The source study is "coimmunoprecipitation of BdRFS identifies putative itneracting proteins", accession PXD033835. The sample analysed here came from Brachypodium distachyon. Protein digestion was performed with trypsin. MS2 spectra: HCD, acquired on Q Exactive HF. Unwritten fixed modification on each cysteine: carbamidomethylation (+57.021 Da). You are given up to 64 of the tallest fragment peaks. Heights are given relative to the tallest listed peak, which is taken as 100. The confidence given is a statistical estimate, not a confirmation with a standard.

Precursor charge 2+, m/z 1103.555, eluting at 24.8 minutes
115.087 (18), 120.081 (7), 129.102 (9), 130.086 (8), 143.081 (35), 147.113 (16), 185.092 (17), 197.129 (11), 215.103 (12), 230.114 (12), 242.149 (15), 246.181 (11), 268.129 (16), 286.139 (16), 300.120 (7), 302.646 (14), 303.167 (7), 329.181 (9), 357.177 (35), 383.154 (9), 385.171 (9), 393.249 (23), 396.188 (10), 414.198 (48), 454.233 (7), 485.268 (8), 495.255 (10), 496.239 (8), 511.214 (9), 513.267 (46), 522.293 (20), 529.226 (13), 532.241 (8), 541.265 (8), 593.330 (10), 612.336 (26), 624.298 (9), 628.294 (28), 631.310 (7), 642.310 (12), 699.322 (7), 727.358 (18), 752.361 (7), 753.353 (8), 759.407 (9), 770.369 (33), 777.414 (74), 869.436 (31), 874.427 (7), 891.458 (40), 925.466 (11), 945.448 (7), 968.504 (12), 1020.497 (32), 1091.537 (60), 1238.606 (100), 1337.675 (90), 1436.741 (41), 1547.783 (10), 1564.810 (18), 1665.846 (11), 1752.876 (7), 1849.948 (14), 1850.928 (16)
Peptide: AAVDPSTQVVFAENPSAEFVK
Assignment confidence: 0.99
Mods: none | Theoretical neutral mass: 2205.0954 Da | Backbone bonds with an ion: 18 of 20 | Order not shown by the fragments: P15-S16
Peak labels:
115.087 18 a2
120.081 7 imm(F)
129.102 9 y1-18
130.086 8 y1-17
143.081 35 b2
147.113 16 y1
185.092 17 int PS
197.129 11 unknown
215.103 12 int VD
230.114 12 int TQ
242.149 15 b3
246.181 11 y2
268.129 16 unknown
286.139 16 int AVD
300.120 7 int DPS
302.646 14 unknown
303.167 7 unknown
329.181 9 a4
357.177 35 b4
383.154 9 unknown
385.171 9 int PSAE
393.249 23 y3
396.188 10 unknown
414.198 48 int PSTQ
454.233 7 b5
485.268 8 unknown
495.255 10 unknown
496.239 8 unknown
511.214 9 unknown
513.267 46 a6
522.293 20 y4
529.226 13 unknown
532.241 8 int PSAEF
541.265 8 b6
593.330 10 y5
612.336 26 int PSTQVV
624.298 9 b7-18
628.294 28 unknown
631.310 7 int PSAEFV
642.310 12 b7
699.322 7 unknown
727.358 18 unknown
752.361 7 b8-18
753.353 8 unknown
759.407 9 y7-18
770.369 33 b8
777.414 74 y7
869.436 31 b9
874.427 7 y8-17
891.458 40 y8
925.466 11 y17^2
945.448 7 unknown
968.504 12 b10
1020.497 32 y9
1091.537 60 y10
1238.606 100 y11
1337.675 90 y12
1436.741 41 y13
1547.783 10 y14-17
1564.810 18 y14
1665.846 11 y15
1752.876 7 y16
1849.948 14 y17
1850.928 16 unknown